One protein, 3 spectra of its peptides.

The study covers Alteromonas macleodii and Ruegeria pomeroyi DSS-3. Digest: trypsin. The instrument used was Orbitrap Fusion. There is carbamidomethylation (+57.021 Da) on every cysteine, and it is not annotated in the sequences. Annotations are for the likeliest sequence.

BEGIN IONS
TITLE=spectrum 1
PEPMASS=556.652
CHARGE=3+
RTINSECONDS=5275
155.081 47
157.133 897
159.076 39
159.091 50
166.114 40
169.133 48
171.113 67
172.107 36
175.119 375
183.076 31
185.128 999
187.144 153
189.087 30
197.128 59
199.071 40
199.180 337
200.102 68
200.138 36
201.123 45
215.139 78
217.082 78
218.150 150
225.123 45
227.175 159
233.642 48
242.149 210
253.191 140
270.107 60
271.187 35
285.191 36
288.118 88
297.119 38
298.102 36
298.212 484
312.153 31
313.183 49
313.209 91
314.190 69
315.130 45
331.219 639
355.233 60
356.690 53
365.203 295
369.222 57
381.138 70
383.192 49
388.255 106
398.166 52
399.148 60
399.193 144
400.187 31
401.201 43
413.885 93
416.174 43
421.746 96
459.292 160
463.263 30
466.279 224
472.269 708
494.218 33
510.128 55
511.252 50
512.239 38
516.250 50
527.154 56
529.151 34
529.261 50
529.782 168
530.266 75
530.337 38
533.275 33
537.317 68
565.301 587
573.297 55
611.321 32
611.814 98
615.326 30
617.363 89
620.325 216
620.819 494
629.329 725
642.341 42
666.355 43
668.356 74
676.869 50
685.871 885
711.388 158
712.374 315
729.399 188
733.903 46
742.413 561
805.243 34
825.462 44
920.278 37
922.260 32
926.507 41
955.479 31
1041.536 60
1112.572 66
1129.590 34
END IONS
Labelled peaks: 157.133 is a2+; 166.114 is y2++; 169.133 is int PV-CO; 172.107 is int QA-CO; 175.119 is y1+; 185.128 is b2+; 187.144 is int TL-CO; 189.087 is int DT-CO; 197.128 is int PV; 199.071 is int DT-H2O; 199.180 is int LL-CO; 200.102 is int QA; 215.139 is int TL; 217.082 is int DT; 227.175 is int LL; 242.149 is int LQ; 270.107 is int ADT-H2O; 288.118 is int ADT; 298.212 is b3+; 313.209 is y2-H2O+; 314.190 is y2-NH3+; 315.130 is int QAD; 331.219 is y2+; 355.233 is int LLQ; 356.690 is y6-NH3++; 365.203 is y6++; 401.201 is int ADTL; 416.174 is int QADT; 421.746 is y7++; 463.263 is y8-H2O++; 472.269 is y8++; 516.250 is y4-NH3+; 529.782 is y9++; 533.275 is y4+; 565.301 is y10++; 615.326 is y5-NH3+; 620.325 is y11-H2O++; 620.819 is y11-NH3++; 629.329 is y11++; 676.869 is y12-H2O++; 685.871 is y12++; 711.388 is y6-H2O+; 712.374 is y6-NH3+; 729.399 is y6+; 733.903 is y13-NH3++; 742.413 is y13++; 825.462 is y7-NH3+; 926.507 is y8-NH3+; 1041.536 is y9-NH3+; 1112.572 is y10-NH3+; 1129.590 is y10+
Best candidate: ALLLQADTLPVSDRR (prob. 99%)
Likely co-fragmented peptide: AVTLTDLASEEAPPPR (3+), giving 171.113 is b2+; 369.222 is y3+; 466.279 is y4+; 537.317 is y5+; 666.355 is y6+

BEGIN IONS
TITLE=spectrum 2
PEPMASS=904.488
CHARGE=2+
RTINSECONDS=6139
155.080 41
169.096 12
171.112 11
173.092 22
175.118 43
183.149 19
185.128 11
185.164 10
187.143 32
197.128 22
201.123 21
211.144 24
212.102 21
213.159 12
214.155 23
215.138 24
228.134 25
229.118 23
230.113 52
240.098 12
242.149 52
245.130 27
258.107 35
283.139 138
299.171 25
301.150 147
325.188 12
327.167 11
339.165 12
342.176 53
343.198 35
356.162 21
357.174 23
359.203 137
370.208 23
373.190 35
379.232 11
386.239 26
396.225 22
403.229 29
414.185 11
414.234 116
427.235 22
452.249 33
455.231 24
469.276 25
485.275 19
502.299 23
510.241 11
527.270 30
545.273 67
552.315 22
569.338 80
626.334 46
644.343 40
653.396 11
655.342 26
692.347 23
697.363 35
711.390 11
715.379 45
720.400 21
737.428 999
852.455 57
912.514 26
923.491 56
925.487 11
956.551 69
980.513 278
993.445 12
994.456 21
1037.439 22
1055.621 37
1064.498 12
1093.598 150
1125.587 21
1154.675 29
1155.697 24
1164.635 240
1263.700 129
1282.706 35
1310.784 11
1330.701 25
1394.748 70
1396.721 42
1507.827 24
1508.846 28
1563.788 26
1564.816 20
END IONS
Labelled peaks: 155.080 is b2-H2O+; 169.096 is int PA; 171.112 is int VA; 173.092 is b2+; 175.118 is y1+; 183.149 is int PL-CO; 185.128 is int AL; 211.144 is int PL; 212.102 is int TQ-H2O; 230.113 is int TQ; 245.130 is int LM; 283.139 is b3-H2O+; 301.150 is b3+; 325.188 is int TQL-H2O; 342.176 is y3-NH3+; 343.198 is int TQL; 357.174 is int LGAD; 359.203 is y3+; 373.190 is int QLM; 379.232 is int PAPL; 386.239 is a4+; 396.225 is b4-H2O+; 414.234 is b4+; 545.273 is b5+; 552.315 is y5-NH3+; 569.338 is y5+; 626.334 is b6-H2O+; 644.343 is b6+; 697.363 is b7-H2O+; 715.379 is b7+; 720.400 is y7-NH3+; 737.428 is y7+; 852.455 is y8+; 923.491 is y9+; 980.513 is y10+; 1093.598 is y11+; 1164.635 is y12+; 1263.700 is y13+; 1394.748 is y14+; 1507.827 is y15+
Best candidate: ATQLMVALGADPAPLPSR (prob. 99%)
Likely co-fragmented peptide: AAVQEGVVVGGGVALVQAGK (2+), giving 242.149 is b3+; 370.208 is b4+; 403.229 is y4+; 502.299 is y5+; 655.342 is b7+; 956.551 is y11+; 1055.621 is y12+; 1310.784 is y15+

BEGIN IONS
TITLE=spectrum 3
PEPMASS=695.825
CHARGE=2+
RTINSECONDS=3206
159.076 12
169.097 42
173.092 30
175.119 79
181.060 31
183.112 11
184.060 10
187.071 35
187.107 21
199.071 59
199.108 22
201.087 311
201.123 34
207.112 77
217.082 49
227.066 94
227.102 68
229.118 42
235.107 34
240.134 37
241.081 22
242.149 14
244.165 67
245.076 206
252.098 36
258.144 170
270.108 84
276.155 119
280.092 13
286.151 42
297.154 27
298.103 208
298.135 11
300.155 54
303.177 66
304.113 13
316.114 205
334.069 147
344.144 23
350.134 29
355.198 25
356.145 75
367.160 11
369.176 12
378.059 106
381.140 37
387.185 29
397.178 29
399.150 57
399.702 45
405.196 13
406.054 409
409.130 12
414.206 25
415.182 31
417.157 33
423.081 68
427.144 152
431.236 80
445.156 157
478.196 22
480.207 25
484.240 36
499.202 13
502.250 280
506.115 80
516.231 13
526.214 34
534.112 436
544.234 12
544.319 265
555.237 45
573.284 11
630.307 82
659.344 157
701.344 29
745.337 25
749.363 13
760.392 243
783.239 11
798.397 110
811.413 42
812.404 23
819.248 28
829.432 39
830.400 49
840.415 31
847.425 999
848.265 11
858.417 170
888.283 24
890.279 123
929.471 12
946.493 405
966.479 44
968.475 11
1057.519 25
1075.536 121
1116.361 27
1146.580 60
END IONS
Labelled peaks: 159.076 is int DA-CO; 169.097 is int VS-H2O; 173.092 is int AE-CO; 175.119 is y1+; 187.071 is int DA; 187.107 is int VS; 201.087 is int AE; 201.123 is int EV-CO; 217.082 is a2+; 227.066 is b2-H2O+; 229.118 is int EV; 242.149 is int LQ; 245.076 is b2+; 286.151 is y2-NH3+; 298.103 is b3-H2O+; 300.155 is int AEV; 303.177 is y2+; 304.113 is int STD; 316.114 is b3+; 387.185 is int AEVS; 414.206 is y3-NH3+; 415.182 is int DAEV; 417.157 is a4+; 427.144 is b4-H2O+; 431.236 is y3+; 445.156 is b4+; 526.214 is b5-H2O+; 544.319 is y4+; 659.344 is y5+; 760.392 is y6+; 830.400 is y7-NH3+; 847.425 is y7+; 929.471 is y8-NH3+; 946.493 is y8+; 1057.519 is y9-H2O+; 1075.536 is y9+; 1146.580 is y10+
Best candidate: EDAEVSTDLQQR (prob. 99%)

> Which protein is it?
Tetratricopeptide repeat-like domain-containing protein (SPO2330, Q5LR02, Ruegeria pomeroyi).

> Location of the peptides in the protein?
ALLLQADTLPVSDRR (170-184), EDAEVSTDLQQR (227-238), ATQLMVALGADPAPLPSR (239-256).

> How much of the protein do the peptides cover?
A total of 45 of 258 residues (17%).